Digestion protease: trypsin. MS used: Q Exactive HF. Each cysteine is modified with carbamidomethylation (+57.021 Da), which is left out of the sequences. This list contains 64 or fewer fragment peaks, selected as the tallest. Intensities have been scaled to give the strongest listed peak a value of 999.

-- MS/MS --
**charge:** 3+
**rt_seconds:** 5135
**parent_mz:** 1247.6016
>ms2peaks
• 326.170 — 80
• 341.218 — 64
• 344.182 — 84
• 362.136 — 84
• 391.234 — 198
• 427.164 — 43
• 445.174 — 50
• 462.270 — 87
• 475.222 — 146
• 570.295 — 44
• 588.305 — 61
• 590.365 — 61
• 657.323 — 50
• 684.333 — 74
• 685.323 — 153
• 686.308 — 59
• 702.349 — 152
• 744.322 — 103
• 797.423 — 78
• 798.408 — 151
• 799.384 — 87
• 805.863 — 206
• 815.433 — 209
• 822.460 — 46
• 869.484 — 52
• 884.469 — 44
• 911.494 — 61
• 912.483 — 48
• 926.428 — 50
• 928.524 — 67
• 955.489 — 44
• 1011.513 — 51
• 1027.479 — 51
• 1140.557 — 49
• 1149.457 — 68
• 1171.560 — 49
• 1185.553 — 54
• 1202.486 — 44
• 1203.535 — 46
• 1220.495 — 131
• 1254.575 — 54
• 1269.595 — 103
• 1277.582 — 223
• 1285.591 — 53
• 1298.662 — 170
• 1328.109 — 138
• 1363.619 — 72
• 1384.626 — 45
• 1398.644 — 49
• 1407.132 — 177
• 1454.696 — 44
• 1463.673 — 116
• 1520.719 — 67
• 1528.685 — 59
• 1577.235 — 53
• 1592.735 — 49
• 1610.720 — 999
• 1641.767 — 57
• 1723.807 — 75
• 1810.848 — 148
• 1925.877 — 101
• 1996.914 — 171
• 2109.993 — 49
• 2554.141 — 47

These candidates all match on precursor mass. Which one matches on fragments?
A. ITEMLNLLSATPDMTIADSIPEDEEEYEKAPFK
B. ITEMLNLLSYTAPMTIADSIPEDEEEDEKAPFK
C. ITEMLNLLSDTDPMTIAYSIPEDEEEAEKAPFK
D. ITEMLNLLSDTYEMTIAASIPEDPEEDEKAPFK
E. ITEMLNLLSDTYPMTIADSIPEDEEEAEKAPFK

A: ITEMLNLLSATPDMTIADSIPEDEEEYEKAPFK.

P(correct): 0.99
Peak assignments:
391.234	y3 +PFK
462.270	y4 +A
590.365	y5 +K
1011.513	y8 +EYE
1140.557	y9 +E
1269.595	y10 +E
1384.626	y11 +D
1610.720	y13 +PE
805.863	y13^2
1723.807	y14 +I
1810.848	y15 +S
1925.877	y16 +D
1996.914	y17 +A
2109.993	y18 +I
2554.141	y22
1277.582	y22^2
1328.109	y23^2 +T
1363.619	y24^2 +A
1407.132	y25^2 +S
1463.673	y26^2 +L
1577.235	y28^2 +NL
344.182	b3 +ITE
475.222	b4 +M
588.305	b5 +L
702.349	b6 +N
815.433	b7 +L
928.524	b8 +L
1592.735	y13-H2O
1398.644	y25-NH3^2
1454.696	y26-H2O^2
326.170	b3-H2O
570.295	b5-H2O
684.333	b6-H2O
685.323	b6-NH3
797.423	b7-H2O
798.408	b7-NH3
911.494	b8-NH3
341.218	internal LNL
362.136	internal TEM
445.174	internal TPDM